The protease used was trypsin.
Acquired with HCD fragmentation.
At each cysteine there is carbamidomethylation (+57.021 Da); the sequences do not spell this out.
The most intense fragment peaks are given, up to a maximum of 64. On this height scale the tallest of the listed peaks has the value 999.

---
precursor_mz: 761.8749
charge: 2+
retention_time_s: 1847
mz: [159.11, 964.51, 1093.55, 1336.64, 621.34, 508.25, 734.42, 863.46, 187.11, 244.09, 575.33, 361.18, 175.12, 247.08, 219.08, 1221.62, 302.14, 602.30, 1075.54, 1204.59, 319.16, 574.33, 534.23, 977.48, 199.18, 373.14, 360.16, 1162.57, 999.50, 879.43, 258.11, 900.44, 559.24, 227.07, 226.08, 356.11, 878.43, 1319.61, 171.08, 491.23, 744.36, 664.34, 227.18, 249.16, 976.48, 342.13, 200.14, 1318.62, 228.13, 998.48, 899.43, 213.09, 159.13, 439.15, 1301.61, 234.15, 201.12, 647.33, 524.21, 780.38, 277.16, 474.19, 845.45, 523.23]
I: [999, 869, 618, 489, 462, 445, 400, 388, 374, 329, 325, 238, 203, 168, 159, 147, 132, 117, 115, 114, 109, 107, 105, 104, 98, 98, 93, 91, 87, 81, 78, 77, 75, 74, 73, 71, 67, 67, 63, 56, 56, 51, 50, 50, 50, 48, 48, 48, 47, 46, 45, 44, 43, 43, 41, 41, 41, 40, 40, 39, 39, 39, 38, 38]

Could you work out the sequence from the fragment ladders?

A precursor at m/z 761.8749 with charge 2+ means a neutral mass of 1521.735 Da.

y ladder from the C-terminus, baseline water + proton = 19.018:
y1 175.12: +156.10 = R
y(n) 361.18: +186.06 = a gap that may be W, or A + D, or E + G (this step gives no order)
y(n) 508.25: +147.07 = F
y(n) 621.34: +113.09 = L/I
y(n) 734.42: +113.08 = L/I
y(n) 863.46: +129.04 = E
y(n) 964.51: +101.05 = T
y(n) 1093.55: +129.04 = E
y(n) 1221.62: +128.07 = Q
y(n) 1336.64: +115.02 = D
Spacing between the final y ion and MH+: 186.10 = a gap that may be S + V (this step gives no order)

The b ions, taken from the N-terminus, build up from a proton (1.007):
b2 187.11: +186.10 = a gap that may be S + V (this step gives no order)
b3 302.14: +115.03 = D
b5 559.24: +257.10 = a gap that may be A + W, or C(+57.02) + P, or E + Q (this step gives no order)
b(n) 1162.57: +603.33 = a gap, left open
Gap from the last b ion to MH+ - H2O: 342.16 = a gap that may be R + W (this step gives no order)

Reading, N- to C-terminus: {186.10}DQETELLF{186.06}R (unresolved stretches are given as masses). L is written for L/I.

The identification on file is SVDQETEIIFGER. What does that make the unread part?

Gap 186.10 -> SV (186.100)
Gap 186.06 -> GE (186.064)
Peptide mass: 1521.731 Da (calculated).

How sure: confident, 99%
Ion assignments:
a_2+: 159.11
y_1+: 175.12
b_2+: 187.11
int II-CO: 199.18
int II: 227.18
int DQ: 244.09
int QE: 258.11
b_3+: 302.14
y_3+: 361.18
int DQE: 373.14
int DQET: 474.19
y_4-NH3+: 491.23
y_4+: 508.25
b_5+: 559.24
y_10-H2O++: 602.30
y_5+: 621.34
y_6+: 734.42
y_7-H2O+: 845.45
y_7+: 863.46
y_8+: 964.51
b_9-NH3+: 998.48
y_9-H2O+: 1075.54
y_9+: 1093.55
b_10+: 1162.57
y_10-NH3+: 1204.59
y_10+: 1221.62
y_11-H2O+: 1318.62
y_11-NH3+: 1319.61
y_11+: 1336.64